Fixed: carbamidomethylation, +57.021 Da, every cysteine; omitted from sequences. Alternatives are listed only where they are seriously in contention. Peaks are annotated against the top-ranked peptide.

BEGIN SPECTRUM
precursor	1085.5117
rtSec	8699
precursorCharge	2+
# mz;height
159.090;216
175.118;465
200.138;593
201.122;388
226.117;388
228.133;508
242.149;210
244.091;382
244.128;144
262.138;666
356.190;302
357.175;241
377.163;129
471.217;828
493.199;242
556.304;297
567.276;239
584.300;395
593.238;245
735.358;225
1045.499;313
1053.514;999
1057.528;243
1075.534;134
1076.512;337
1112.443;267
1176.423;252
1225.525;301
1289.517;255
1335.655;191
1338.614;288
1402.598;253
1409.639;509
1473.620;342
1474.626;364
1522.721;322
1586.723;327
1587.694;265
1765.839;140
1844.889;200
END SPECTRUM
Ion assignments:
y(2): 262.138
y(3): 377.163
y(5): 593.238
y(10): 1176.423
y(11): 1289.517
y(12): 1402.598
y(13): 1473.620
y(14): 1586.723
b(2): 228.133
b(3): 356.190
b(4): 471.217
b(5): 584.300
b(12): 1335.655
y(2)-H2O: 244.128
y(13)-CH4SO: 1409.639
y(14)-CH4SO: 1522.721
b(5)-NH3: 567.276
a(2): 200.138
a(5): 556.304
precursor-CH4SO²⁺: 1053.514
precursor-H2O²⁺: 1076.512
int LS: 201.122
int LQ: 242.149
int QD: 244.091
int LQD: 357.175
y(13)+i: 1474.626
Top candidate: NLQDIIAILGM[Oxidation]DELSEDDK + a sodium ion in place of a proton (+21.982 Da) (site open)
Estimated probability: 90%
Could also be: n/a
Observed mass: 2169.009 Da

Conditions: The protease here was trypsin. Note that the instrument was Q Exactive.